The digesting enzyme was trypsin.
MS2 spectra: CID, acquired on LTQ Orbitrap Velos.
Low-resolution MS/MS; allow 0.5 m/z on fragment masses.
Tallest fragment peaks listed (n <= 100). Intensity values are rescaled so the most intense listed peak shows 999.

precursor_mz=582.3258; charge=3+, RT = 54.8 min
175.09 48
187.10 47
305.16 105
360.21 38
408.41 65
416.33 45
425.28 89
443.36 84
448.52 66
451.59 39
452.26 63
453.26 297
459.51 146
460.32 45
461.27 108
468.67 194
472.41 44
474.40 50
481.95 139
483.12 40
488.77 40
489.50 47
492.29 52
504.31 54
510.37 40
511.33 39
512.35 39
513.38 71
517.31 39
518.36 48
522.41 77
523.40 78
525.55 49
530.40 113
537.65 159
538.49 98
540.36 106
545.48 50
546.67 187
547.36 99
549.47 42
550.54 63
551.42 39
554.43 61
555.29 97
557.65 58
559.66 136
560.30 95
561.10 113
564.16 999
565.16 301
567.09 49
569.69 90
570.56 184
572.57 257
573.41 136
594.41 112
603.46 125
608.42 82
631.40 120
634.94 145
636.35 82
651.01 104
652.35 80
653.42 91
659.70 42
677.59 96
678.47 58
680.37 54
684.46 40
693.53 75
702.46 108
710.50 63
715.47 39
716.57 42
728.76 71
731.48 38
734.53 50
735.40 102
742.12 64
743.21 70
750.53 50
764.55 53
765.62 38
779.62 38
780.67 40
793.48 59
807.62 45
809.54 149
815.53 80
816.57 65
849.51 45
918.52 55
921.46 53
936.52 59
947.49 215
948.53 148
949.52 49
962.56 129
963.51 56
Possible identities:
1. LGANAILGVSM(ox)ATAVAAAK 99%
Molecular formula: C75H133N21O24S
Theoretical neutral mass: 1743.9553 Da
Error: +0.2 ppm
Explained intensity: 19%
Measured neutral mass: 1743.956 Da
Order taken from the database: L1-I6, A14-V15, A16-K19
Marked peaks: {"y4": 360.21, "y9 2+": 425.28, "y10 2+": 468.67, "y11 2+": 518.36, "y6": 530.40, "b6": 540.36, "y13-H2O 2+": 594.41, "y13 2+": 603.46, "b13 2+": 608.42, "y7": 631.40, "b14-H2O 2+": 634.94, "y14-H2O 2+": 651.01, "b7": 653.42, "y8": 702.46, "b8": 710.50, "b9": 809.54, "y9": 849.51, "y10": 936.52}